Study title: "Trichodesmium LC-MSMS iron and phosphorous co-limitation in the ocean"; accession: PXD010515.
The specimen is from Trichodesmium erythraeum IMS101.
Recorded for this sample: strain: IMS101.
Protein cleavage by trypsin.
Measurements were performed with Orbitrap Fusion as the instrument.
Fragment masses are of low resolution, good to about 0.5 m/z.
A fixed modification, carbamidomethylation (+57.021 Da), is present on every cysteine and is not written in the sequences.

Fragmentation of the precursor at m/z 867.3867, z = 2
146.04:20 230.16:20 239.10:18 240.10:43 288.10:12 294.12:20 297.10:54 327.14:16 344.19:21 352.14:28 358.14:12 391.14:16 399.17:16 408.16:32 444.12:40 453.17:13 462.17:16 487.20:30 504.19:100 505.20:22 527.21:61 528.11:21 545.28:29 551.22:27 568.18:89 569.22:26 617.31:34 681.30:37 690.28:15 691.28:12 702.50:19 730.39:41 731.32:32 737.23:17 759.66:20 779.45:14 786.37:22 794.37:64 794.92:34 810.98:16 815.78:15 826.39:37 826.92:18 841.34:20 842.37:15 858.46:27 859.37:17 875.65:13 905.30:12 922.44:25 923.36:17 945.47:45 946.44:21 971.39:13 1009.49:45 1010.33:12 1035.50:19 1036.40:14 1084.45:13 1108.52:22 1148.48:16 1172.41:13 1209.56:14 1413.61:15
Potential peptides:
  QQGM[Oxidation]TYSQLICNM[Oxidation]K 99%
Elemental formula: C70H116N20O25S3
Theoretical neutral mass: 1732.7583 Da
Explained intensity: 39%
Source protein: Large ribosomal subunit protein bL20 (rplT, Q114D6)
Taxon: Trichodesmium erythraeum
Observed mass: 1732.759 Da
Residues the ladder does not order: Q1-T5, M13-K14
Fragment matches: 239.10 b(2)-H2O, 240.10 b(2)-NH3, 294.12 y(2), 297.10 b(3)-NH3, 391.14 y(3)-NH3, 408.16 y(3), 444.12 b(4)-NH3, 545.28 b(5)-NH3, 551.22 y(4)-NH3, 568.18 y(4), 569.22 y(4) iso1, 681.30 y(5), 794.37 y(6), 858.46 parent-H2O^2, 922.44 y(7), 1009.49 y(8), 1010.33 y(8) iso1, 1035.50 b(9)-H2O, 1148.48 b(10)-H2O, 1172.41 y(9)